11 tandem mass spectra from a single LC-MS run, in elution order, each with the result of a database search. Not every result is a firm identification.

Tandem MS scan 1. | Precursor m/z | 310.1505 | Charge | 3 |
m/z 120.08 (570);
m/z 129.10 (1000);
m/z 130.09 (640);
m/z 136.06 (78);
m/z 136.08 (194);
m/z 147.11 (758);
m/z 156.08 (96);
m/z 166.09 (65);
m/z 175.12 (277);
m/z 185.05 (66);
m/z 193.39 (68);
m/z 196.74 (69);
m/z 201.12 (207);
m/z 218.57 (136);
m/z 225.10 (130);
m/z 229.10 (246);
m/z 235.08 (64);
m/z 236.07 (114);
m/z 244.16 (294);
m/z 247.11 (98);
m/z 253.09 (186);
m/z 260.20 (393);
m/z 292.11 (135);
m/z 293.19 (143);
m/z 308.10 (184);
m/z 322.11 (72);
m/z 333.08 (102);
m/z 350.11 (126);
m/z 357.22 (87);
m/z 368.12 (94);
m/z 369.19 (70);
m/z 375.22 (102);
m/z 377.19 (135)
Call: no peptide assigned

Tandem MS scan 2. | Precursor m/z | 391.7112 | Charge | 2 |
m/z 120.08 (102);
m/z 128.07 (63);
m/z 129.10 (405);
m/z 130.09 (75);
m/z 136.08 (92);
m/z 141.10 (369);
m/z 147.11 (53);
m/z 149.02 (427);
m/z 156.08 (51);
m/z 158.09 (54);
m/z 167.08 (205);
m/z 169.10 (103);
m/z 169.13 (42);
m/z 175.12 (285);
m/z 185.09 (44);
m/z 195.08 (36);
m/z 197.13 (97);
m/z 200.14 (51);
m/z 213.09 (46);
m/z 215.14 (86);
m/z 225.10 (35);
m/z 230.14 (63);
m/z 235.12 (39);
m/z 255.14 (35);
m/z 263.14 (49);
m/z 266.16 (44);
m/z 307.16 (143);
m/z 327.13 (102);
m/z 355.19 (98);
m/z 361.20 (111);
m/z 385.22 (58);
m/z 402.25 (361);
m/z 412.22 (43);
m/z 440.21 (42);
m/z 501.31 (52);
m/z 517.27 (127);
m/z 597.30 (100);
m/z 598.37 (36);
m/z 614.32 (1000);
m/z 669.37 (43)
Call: unidentified

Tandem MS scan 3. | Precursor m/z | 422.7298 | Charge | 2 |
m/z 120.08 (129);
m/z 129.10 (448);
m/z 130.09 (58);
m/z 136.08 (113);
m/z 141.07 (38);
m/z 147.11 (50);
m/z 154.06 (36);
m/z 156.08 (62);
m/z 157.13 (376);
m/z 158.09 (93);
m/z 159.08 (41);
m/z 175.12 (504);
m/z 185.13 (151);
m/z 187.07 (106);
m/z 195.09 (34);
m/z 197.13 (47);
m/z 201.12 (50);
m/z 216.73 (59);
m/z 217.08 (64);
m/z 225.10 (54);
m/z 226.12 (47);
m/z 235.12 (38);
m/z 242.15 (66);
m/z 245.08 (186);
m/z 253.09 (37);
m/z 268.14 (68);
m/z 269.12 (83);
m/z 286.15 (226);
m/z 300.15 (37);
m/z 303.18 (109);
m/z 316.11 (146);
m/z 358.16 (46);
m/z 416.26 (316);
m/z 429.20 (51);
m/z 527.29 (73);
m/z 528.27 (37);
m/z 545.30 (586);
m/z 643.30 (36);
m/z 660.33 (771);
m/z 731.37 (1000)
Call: IADEIQR
Match confidence: 0.95
Calculated monoisotopic mass: 843.4450 Da; Precursor error: +0.0 ppm; Intensity explained: 78%; Residues whose order the peaks leave open: none
What each peak is:
m/z 120.08 (129) ?;
m/z 129.10 (448) ?;
m/z 130.09 (58) ?;
m/z 136.08 (113) ?;
m/z 141.07 (38) ?;
m/z 147.11 (50) ?;
m/z 154.06 (36) ?;
m/z 156.08 (62) ?;
m/z 157.13 (376) a2;
m/z 158.09 (93) y1-NH3;
m/z 159.08 (41) internal-AD-CO;
m/z 175.12 (504) y1;
m/z 185.13 (151) b2;
m/z 187.07 (106) internal-AD;
m/z 195.09 (34) ?;
m/z 197.13 (47) ?;
m/z 201.12 (50) ?;
m/z 216.73 (59) ?;
m/z 217.08 (64) internal-DE-CO;
m/z 225.10 (54) ?;
m/z 226.12 (47) ?;
m/z 235.12 (38) ?;
m/z 242.15 (66) internal-IQ;
m/z 245.08 (186) internal-DE;
m/z 253.09 (37) ?;
m/z 268.14 (68) ?;
m/z 269.12 (83) ?;
m/z 286.15 (226) y2-NH3;
m/z 300.15 (37) b3;
m/z 303.18 (109) y2;
m/z 316.11 (146) internal-ADE;
m/z 358.16 (46) internal-DEI;
m/z 416.26 (316) y3;
m/z 429.20 (51) b4;
m/z 527.29 (73) y4-H2O;
m/z 528.27 (37) y4-NH3;
m/z 545.30 (586) y4;
m/z 643.30 (36) y5-NH3;
m/z 660.33 (771) y5;
m/z 731.37 (1000) y6

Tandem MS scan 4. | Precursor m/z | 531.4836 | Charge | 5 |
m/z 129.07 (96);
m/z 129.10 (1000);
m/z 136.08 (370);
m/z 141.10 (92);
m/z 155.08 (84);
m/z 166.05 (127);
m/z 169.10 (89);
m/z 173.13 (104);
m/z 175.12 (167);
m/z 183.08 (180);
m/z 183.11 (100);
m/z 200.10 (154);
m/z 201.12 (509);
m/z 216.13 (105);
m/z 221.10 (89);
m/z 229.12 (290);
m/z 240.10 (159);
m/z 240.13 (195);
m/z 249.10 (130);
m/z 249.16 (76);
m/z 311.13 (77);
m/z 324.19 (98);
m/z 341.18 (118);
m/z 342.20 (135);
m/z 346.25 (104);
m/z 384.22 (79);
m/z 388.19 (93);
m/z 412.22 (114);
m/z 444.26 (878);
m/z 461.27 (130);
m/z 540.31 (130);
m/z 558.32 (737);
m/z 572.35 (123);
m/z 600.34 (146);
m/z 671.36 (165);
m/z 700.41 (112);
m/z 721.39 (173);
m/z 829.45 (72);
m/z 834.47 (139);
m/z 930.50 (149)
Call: AQQQAEEKLASKPASGVTEQKPTAR
Match confidence: 0.90
Calculated monoisotopic mass: 2652.3831 Da; Precursor error: -0.6 ppm; Intensity explained: 29%; Source protein: LsmAD domain-containing protein (ALT_8276, A0AAN6BKY0); Residues whose order the peaks leave open: A1-Q2, Q3-K12, P13-V17, P22-A24
What each peak is:
m/z 129.07 (96) ?;
m/z 129.10 (1000) ?;
m/z 136.08 (370) ?;
m/z 141.10 (92) ?;
m/z 155.08 (84) ?;
m/z 166.05 (127) ?;
m/z 169.10 (89) ?;
m/z 173.13 (104) ?;
m/z 175.12 (167) y1;
m/z 183.08 (180) b2-NH3;
m/z 183.11 (100) ?;
m/z 200.10 (154) b2;
m/z 201.12 (509) ?;
m/z 216.13 (105) ?;
m/z 221.10 (89) ?;
m/z 229.12 (290) ?;
m/z 240.10 (159) ?;
m/z 240.13 (195) ?;
m/z 249.10 (130) ?;
m/z 249.16 (76) ?;
m/z 311.13 (77) b3-NH3;
m/z 324.19 (98) ?;
m/z 341.18 (118) ?;
m/z 342.20 (135) ?;
m/z 346.25 (104) ?;
m/z 384.22 (79) internal-ASKP;
m/z 388.19 (93) ?;
m/z 412.22 (114) internal-PASGV;
m/z 444.26 (878) y4;
m/z 461.27 (130) ?;
m/z 540.31 (130) ?;
m/z 558.32 (737) ?;
m/z 572.35 (123) y5;
m/z 600.34 (146) ?;
m/z 671.36 (165) y13²⁺;
m/z 700.41 (112) y6;
m/z 721.39 (173) ?;
m/z 829.45 (72) y7;
m/z 834.47 (139) ?;
m/z 930.50 (149) y8

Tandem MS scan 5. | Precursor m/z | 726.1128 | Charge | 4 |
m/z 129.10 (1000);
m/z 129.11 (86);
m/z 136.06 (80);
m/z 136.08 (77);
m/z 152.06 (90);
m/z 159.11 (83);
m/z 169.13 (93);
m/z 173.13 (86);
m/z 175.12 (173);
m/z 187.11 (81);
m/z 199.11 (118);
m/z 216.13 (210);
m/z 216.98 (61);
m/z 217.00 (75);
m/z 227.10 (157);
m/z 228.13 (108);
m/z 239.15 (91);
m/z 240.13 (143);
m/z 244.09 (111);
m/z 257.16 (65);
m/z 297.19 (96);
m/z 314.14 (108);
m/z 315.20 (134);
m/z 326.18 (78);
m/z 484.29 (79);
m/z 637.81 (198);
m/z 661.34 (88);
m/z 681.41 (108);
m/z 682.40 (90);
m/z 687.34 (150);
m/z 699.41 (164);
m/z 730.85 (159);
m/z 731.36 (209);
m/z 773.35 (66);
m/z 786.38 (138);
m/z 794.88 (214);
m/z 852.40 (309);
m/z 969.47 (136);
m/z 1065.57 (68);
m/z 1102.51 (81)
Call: SKVQKQPESSVDQSVSSNPVESRNER
Match confidence: 0.90
Calculated monoisotopic mass: 2900.4224 Da; Precursor error: -0.1 ppm; Intensity explained: 60%; Residues whose order the peaks leave open: S1-K2, Q4-Q6, P7-V11, S16-E21, S22-E25
What each peak is:
m/z 129.10 (1000) ?;
m/z 129.11 (86) immonium R;
m/z 136.06 (80) ?;
m/z 136.08 (77) ?;
m/z 152.06 (90) ?;
m/z 159.11 (83) internal-SV-CO;
m/z 169.13 (93) ?;
m/z 173.13 (86) ?;
m/z 175.12 (173) y1;
m/z 187.11 (81) internal-SV;
m/z 199.11 (118) b2-NH3;
m/z 216.13 (210) b2;
m/z 216.98 (61) ?;
m/z 217.00 (75) ?;
m/z 227.10 (157) internal-PE;
m/z 228.13 (108) internal-VQ;
m/z 239.15 (91) ?;
m/z 240.13 (143) ?;
m/z 244.09 (111) internal-DQ;
m/z 257.16 (65) internal-QK;
m/z 297.19 (96) b3-H2O;
m/z 314.14 (108) internal-PES;
m/z 315.20 (134) b3;
m/z 326.18 (78) ?;
m/z 484.29 (79) internal-VQKQ;
m/z 637.81 (198) y11²⁺;
m/z 661.34 (88) y5;
m/z 681.41 (108) b6-H2O;
m/z 682.40 (90) ?;
m/z 687.34 (150) y12²⁺;
m/z 699.41 (164) b6;
m/z 730.85 (159) y13²⁺;
m/z 731.36 (209) y13²⁺ isotope;
m/z 773.35 (66) y6-NH3;
m/z 786.38 (138) ?;
m/z 794.88 (214) y14²⁺;
m/z 852.40 (309) y15²⁺;
m/z 969.47 (136) y8-NH3;
m/z 1065.57 (68) ?;
m/z 1102.51 (81) ?

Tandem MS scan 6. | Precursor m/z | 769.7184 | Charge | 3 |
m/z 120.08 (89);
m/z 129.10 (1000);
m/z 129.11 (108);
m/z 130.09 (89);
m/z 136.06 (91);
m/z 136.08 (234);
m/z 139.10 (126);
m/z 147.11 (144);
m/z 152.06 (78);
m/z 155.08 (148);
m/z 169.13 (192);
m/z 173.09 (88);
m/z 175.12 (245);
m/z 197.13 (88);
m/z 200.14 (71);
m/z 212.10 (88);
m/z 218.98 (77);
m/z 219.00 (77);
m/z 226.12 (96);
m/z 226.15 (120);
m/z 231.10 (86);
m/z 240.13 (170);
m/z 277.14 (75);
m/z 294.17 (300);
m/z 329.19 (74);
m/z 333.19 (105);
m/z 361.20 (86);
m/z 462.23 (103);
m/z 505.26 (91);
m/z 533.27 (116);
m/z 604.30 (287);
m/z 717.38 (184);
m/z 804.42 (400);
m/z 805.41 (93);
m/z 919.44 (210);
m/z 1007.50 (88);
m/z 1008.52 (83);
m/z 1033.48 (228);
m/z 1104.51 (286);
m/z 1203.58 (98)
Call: RHPNKETSGPVANDSLAAESAR
Match confidence: 0.99
Calculated monoisotopic mass: 2306.1363 Da; Precursor error: -1.3 ppm; Intensity explained: 55%; Residues whose order the peaks leave open: R1-H2, P3-N4, K5-G9, S20-A21
What each peak is:
m/z 120.08 (89) ?;
m/z 129.10 (1000) ?;
m/z 129.11 (108) a1;
m/z 130.09 (89) ?;
m/z 136.06 (91) ?;
m/z 136.08 (234) ?;
m/z 139.10 (126) ?;
m/z 147.11 (144) ?;
m/z 152.06 (78) ?;
m/z 155.08 (148) internal-GP;
m/z 169.13 (192) internal-PV-CO;
m/z 173.09 (88) ?;
m/z 175.12 (245) y1;
m/z 197.13 (88) internal-PV;
m/z 200.14 (71) ?;
m/z 212.10 (88) internal-PN;
m/z 218.98 (77) ?;
m/z 219.00 (77) ?;
m/z 226.12 (96) ?;
m/z 226.15 (120) ?;
m/z 231.10 (86) internal-ET;
m/z 240.13 (170) ?;
m/z 277.14 (75) b2-NH3;
m/z 294.17 (300) b2;
m/z 329.19 (74) ?;
m/z 333.19 (105) y3;
m/z 361.20 (86) ?;
m/z 462.23 (103) y4;
m/z 505.26 (91) b4;
m/z 533.27 (116) y5;
m/z 604.30 (287) y6;
m/z 717.38 (184) y7;
m/z 804.42 (400) y8;
m/z 805.41 (93) ?;
m/z 919.44 (210) y9;
m/z 1007.50 (88) b9;
m/z 1008.52 (83) ?;
m/z 1033.48 (228) y10;
m/z 1104.51 (286) y11;
m/z 1203.58 (98) y12

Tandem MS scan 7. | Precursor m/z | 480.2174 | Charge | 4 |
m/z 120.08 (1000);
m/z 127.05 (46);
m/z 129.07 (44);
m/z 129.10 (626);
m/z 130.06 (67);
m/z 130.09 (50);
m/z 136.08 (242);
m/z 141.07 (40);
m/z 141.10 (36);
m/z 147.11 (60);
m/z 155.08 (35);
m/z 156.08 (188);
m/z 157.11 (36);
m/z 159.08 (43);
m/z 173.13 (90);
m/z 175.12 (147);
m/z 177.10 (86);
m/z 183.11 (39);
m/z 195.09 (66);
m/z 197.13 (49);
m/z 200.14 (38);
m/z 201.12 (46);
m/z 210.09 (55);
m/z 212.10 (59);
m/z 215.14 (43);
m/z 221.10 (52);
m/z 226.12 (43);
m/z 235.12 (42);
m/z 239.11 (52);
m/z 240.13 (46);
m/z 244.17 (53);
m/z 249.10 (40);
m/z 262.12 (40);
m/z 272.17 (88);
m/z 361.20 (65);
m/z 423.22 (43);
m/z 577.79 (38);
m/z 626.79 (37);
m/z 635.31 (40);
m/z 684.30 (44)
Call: GGFNGTDDYEYRDRPR
Match confidence: 0.75
What each peak is:
m/z 120.08 (1000) immonium F;
m/z 127.05 (46) ?;
m/z 129.07 (44) ?;
m/z 129.10 (626) ?;
m/z 130.06 (67) ?;
m/z 130.09 (50) ?;
m/z 136.08 (242) immonium Y;
m/z 141.07 (40) internal-GT-H2O;
m/z 141.10 (36) ?;
m/z 147.11 (60) ?;
m/z 155.08 (35) ?;
m/z 156.08 (188) ?;
m/z 157.11 (36) y1-H2O;
m/z 159.08 (43) internal-GT;
m/z 173.13 (90) ?;
m/z 175.12 (147) y1;
m/z 177.10 (86) ?;
m/z 183.11 (39) ?;
m/z 195.09 (66) ?;
m/z 197.13 (49) ?;
m/z 200.14 (38) ?;
m/z 201.12 (46) ?;
m/z 210.09 (55) ?;
m/z 212.10 (59) ?;
m/z 215.14 (43) ?;
m/z 221.10 (52) ?;
m/z 226.12 (43) ?;
m/z 235.12 (42) ?;
m/z 239.11 (52) ?;
m/z 240.13 (46) ?;
m/z 244.17 (53) ?;
m/z 249.10 (40) ?;
m/z 262.12 (40) b3;
m/z 272.17 (88) y2;
m/z 361.20 (65) ?;
m/z 423.22 (43) y6-NH3²⁺;
m/z 577.79 (38) y8²⁺;
m/z 626.79 (37) y9-NH3²⁺;
m/z 635.31 (40) y9²⁺;
m/z 684.30 (44) y10-NH3²⁺

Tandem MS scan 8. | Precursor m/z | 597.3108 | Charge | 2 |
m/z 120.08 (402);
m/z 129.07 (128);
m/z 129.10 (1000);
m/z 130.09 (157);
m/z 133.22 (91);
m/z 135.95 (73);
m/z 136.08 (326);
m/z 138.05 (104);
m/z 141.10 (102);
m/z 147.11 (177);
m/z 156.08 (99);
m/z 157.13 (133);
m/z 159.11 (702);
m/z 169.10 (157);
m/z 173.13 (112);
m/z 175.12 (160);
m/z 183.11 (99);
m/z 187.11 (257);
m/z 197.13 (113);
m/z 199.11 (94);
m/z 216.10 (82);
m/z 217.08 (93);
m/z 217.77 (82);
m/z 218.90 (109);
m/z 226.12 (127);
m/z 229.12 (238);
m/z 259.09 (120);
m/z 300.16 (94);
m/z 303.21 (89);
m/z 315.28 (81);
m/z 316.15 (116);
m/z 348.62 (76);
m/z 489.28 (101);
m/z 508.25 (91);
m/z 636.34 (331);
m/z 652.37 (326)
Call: SVEEIFADRK
Match confidence: 0.85
Calculated monoisotopic mass: 1192.6088 Da; Precursor error: -1.5 ppm; Intensity explained: 52%; Residues whose order the peaks leave open: S1-V2, E4-I5, A7-D8
What each peak is:
m/z 120.08 (402) immonium F;
m/z 129.07 (128) ?;
m/z 129.10 (1000) y1-H2O;
m/z 130.09 (157) y1-NH3;
m/z 133.22 (91) ?;
m/z 135.95 (73) ?;
m/z 136.08 (326) ?;
m/z 138.05 (104) ?;
m/z 141.10 (102) ?;
m/z 147.11 (177) y1;
m/z 156.08 (99) ?;
m/z 157.13 (133) ?;
m/z 159.11 (702) a2;
m/z 169.10 (157) b2-H2O;
m/z 173.13 (112) ?;
m/z 175.12 (160) ?;
m/z 183.11 (99) ?;
m/z 187.11 (257) b2;
m/z 197.13 (113) ?;
m/z 199.11 (94) ?;
m/z 216.10 (82) ?;
m/z 217.08 (93) ?;
m/z 217.77 (82) ?;
m/z 218.90 (109) ?;
m/z 226.12 (127) ?;
m/z 229.12 (238) ?;
m/z 259.09 (120) ?;
m/z 300.16 (94) ?;
m/z 303.21 (89) y2;
m/z 315.28 (81) ?;
m/z 316.15 (116) b3;
m/z 348.62 (76) ?;
m/z 489.28 (101) y4;
m/z 508.25 (91) ?;
m/z 636.34 (331) y5;
m/z 652.37 (326) ?

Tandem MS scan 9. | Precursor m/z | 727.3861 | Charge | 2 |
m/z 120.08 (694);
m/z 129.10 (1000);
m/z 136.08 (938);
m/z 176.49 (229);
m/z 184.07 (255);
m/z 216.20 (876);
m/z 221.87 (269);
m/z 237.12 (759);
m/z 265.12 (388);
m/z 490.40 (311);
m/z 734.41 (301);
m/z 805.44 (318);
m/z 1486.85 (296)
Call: TYAAEIASAVSSRK
Match confidence: 0.60
What each peak is:
m/z 120.08 (694) ?;
m/z 129.10 (1000) y1-H2O;
m/z 136.08 (938) immonium Y;
m/z 176.49 (229) ?;
m/z 184.07 (255) ?;
m/z 216.20 (876) ?;
m/z 221.87 (269) ?;
m/z 237.12 (759) a2;
m/z 265.12 (388) b2;
m/z 490.40 (311) ?;
m/z 734.41 (301) y7;
m/z 805.44 (318) y8;
m/z 1486.85 (296) ?

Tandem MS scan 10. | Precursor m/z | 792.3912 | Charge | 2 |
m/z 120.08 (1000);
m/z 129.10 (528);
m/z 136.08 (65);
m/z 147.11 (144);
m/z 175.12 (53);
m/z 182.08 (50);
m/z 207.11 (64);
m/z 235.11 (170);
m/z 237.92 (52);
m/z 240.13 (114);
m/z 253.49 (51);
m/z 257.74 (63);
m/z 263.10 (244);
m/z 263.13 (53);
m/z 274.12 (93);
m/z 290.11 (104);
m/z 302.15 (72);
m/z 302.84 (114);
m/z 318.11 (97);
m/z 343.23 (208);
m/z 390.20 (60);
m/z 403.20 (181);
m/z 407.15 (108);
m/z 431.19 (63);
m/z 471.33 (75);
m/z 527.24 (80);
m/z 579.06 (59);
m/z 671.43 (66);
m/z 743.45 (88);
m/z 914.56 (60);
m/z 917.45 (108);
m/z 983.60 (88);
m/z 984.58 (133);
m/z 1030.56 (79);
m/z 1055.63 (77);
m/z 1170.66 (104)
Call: none found

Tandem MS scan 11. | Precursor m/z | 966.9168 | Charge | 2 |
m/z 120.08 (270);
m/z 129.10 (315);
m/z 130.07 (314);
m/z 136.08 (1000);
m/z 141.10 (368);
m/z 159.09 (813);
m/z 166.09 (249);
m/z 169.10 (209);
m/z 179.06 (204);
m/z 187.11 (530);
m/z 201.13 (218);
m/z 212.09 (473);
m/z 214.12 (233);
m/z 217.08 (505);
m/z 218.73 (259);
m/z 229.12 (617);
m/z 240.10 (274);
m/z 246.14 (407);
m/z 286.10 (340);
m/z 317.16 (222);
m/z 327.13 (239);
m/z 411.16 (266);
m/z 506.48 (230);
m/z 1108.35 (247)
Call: unknown

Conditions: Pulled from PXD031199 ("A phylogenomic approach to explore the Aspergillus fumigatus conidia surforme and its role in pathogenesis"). Sample conditions: material: conidial surface peptides (trypsin shaving); medium: potato dextrose agar. Proteolytic enzyme: trypsin. The data come from Q Exactive HF.